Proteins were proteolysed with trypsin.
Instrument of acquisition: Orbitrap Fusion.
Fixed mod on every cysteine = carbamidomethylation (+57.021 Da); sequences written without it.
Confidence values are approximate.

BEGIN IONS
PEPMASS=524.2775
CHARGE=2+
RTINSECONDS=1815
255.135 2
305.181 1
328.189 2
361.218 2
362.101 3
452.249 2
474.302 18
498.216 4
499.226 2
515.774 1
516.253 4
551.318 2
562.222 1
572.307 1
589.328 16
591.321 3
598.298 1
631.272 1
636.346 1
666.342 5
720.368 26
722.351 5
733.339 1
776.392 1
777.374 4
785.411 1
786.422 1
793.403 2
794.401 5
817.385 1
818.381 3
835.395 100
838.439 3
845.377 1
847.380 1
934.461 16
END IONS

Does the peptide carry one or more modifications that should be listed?
The answer is no.

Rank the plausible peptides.
LVDMDLSVR
Assignment confidence: very strong

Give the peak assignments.
y7 at 835.395; y6 at 720.368; y4 at 474.302; y5 at 589.328; y8 at 934.461; internal-DMD at 362.101; b3 at 328.189; y3 at 361.218; y5-NH3 at 572.307; y7-H2O at 817.385

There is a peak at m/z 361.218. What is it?
Ion: y3. m/z: 361.218. Corresponds to the last 3 residues (SVR), charge 1+.

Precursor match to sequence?
Error in ppm: -2.5 (calculated m/z 524.2788).

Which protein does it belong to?
DNA-directed RNA polymerase subunit alpha (rpoA, A0A109Q6B7, Flavobacterium columnare), residues 261 to 269 (other genes whose proteins hold it: 1).